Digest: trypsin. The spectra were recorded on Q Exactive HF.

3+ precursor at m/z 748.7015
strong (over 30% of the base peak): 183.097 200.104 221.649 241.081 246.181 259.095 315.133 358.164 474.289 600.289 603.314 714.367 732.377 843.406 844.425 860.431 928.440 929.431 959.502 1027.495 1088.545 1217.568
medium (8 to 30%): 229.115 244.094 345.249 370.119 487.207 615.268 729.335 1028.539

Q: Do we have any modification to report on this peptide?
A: None to report.

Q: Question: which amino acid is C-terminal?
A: Lysine, K.

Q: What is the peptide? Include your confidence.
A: AQDIKNEEVEEVQEEEVVK, 0.99

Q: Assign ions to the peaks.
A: [(860.43, "y7"), (315.13, "b3"), (732.38, "y6"), (843.41, "y7-NH3"), (928.44, "b8"), (200.10, "b2"), (600.29, "y10-H2O++"), (959.50, "y8"), (246.18, "y2"), (714.37, "y6-H2O"), (474.29, "y4"), (1027.50, "b9"), (1217.57, "y10"), (1088.55, "y9"), (345.25, "y3"), (244.09, "int(QD)")]

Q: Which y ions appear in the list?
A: y2, y3, y4, y6, y7, y8, y9 and y10.